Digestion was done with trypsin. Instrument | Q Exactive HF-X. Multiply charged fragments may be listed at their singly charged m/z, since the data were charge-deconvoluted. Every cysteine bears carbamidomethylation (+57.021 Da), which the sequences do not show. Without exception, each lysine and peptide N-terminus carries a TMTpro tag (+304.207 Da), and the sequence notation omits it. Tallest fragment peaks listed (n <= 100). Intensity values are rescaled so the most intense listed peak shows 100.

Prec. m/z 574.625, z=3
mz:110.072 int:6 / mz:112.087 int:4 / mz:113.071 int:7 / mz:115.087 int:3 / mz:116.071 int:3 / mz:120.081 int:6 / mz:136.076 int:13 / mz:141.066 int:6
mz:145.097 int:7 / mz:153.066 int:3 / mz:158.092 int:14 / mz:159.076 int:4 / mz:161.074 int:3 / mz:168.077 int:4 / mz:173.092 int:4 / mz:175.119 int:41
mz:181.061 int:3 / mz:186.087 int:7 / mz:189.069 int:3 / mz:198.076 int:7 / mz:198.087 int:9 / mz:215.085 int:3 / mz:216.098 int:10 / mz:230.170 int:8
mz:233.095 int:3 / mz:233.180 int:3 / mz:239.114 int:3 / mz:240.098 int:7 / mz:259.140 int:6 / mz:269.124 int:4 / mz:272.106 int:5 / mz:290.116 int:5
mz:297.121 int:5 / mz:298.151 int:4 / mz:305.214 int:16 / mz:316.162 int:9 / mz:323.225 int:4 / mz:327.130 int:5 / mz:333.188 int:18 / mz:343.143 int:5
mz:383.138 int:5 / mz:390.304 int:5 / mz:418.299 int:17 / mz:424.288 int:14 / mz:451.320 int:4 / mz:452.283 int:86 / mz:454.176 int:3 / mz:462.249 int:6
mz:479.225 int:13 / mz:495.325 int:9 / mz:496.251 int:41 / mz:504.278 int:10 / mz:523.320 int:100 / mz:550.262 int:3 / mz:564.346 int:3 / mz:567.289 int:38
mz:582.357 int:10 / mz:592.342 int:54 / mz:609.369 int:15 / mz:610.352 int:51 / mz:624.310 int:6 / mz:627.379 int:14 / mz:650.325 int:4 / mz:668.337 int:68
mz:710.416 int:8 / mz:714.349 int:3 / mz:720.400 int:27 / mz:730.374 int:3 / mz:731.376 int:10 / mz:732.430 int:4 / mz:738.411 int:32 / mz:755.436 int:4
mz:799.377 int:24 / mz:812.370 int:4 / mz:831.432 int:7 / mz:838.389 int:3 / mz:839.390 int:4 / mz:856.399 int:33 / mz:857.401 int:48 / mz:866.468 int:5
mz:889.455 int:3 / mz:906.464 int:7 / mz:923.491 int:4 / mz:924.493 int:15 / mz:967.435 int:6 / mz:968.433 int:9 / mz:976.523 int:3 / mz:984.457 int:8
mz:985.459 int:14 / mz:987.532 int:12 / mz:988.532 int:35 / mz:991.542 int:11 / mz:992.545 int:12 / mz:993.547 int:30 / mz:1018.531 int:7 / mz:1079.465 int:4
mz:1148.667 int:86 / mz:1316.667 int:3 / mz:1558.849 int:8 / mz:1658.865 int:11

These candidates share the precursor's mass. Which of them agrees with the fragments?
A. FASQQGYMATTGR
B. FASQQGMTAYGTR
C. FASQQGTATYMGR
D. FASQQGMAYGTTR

It's B: FASQQGMTAYGTR. How many b and y ions match? 11 for A, 14 for B, 10 for C and 11 for D.

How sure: 99%
Fragment matches:
imm R-NH3: 112.087
imm F: 120.081
imm Y: 136.076
internal AS-H2O: 141.066
internal TA-CO: 145.097
y_1-NH3: 158.092
internal AS: 159.076
internal GM-CO: 161.074
internal TA: 173.092
y_1: 175.119
internal QG: 186.087
internal GM: 189.069
internal SQ-H2O: 198.087
internal MT-H2O: 215.085
internal SQ: 216.098
internal MT: 233.095
y_2-NH3: 259.140
internal GMT-H2O: 272.106
internal GMT: 290.116
cleaved tag: 305.214
y_3-NH3: 316.162
y_3: 333.188
a_1: 424.288
b_1: 452.283
y_4-NH3: 479.225
a_2: 495.325
y_4: 496.251
b_2: 523.320
y_5-NH3: 550.262
y_5: 567.289
a_3: 582.357
b_3-H2O: 592.342
b_3: 610.352
y_6-H2O: 650.325
y_6: 668.337
a_4: 710.416
b_4-H2O: 720.400
b_4: 738.411
y_7: 799.377
y_8-H2O: 838.389
y_8: 856.399
b_5: 866.468
b_6-NH3: 906.464
b_6: 923.491
y_9-NH3: 967.435
y_9: 984.457